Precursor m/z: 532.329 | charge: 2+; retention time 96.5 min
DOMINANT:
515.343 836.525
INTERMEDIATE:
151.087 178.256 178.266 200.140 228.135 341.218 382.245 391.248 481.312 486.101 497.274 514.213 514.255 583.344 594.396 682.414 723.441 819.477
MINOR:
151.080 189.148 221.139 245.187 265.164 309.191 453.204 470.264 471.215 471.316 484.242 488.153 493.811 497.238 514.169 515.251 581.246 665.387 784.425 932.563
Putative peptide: NLLELVHLL
Posterior probability: 99%
Chemical formula: C50H86N12O13 | Calculated mass: 1062.6437 Da | Cleavages seen: 7 of 8 | Observed mass: 1062.643 Da
Annotated peaks: y2 (245.187), y3 (382.245), y4 (481.312), y5 (594.396), y6 (723.441), y7 (836.525), b2 (228.135), b3 (341.218), b4 (470.264), b5 (583.344), b6 (682.414), b7 (819.477), b8 (932.563), b6-NH3 (665.387), a2 (200.140)

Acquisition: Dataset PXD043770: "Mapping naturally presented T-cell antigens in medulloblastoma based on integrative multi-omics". The sample was sourced from Homo sapiens. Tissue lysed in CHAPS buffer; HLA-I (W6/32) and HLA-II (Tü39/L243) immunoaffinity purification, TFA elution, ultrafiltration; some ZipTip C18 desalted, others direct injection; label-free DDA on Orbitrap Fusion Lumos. Sample conditions: material: brain tumor tissue; clinical group: medulloblastoma; extract: HLA class I immunoprecipitation (W6/32). No protease was used to prepare these peptides. Peptides were fragmented with CID and the spectra were recorded on Orbitrap Fusion Lumos.